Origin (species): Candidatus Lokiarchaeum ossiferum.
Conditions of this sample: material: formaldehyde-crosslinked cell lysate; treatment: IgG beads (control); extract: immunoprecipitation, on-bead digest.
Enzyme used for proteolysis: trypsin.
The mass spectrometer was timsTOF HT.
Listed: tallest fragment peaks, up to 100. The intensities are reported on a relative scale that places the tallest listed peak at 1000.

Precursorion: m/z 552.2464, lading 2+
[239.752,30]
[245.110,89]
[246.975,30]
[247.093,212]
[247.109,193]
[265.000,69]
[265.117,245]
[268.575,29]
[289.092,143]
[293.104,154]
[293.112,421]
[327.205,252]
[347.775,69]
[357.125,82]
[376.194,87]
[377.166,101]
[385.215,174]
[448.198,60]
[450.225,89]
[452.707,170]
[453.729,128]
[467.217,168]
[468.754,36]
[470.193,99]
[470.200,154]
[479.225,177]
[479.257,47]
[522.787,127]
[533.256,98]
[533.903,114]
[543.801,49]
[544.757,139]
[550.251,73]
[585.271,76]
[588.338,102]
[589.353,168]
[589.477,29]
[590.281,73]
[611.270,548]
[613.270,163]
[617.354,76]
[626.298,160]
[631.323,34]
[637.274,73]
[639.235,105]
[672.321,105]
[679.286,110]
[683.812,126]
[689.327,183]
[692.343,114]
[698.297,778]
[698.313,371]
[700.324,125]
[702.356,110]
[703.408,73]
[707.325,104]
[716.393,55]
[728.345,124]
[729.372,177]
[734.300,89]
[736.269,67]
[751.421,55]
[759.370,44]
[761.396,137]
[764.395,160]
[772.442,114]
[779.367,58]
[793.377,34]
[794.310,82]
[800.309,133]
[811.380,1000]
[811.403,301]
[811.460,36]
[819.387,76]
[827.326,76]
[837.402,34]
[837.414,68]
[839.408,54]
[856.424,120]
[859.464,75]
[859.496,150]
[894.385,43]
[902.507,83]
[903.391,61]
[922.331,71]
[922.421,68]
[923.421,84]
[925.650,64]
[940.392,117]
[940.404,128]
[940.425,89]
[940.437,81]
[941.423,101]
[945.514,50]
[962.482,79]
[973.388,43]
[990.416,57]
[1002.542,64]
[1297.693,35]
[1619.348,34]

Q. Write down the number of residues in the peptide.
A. A total of 9 residues.

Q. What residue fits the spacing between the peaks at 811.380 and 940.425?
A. The gap amounts to 129.045; the matching residue is glutamate (E) at residue mass 129.043.

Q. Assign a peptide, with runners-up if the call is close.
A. YEISYADDK
Probability: 99%

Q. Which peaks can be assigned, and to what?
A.
245.110,y2-NH3
265.117,a2
293.112,b2
377.166,y3
448.198,y4
611.270,y5
698.297,y6
793.377,y7-H2O
811.380,y7
922.421,y8-H2O
940.425,y8
941.423,y8 13C

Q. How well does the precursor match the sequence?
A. The calculated m/z equals 552.2482; accordingly, the error equals -3.3 ppm.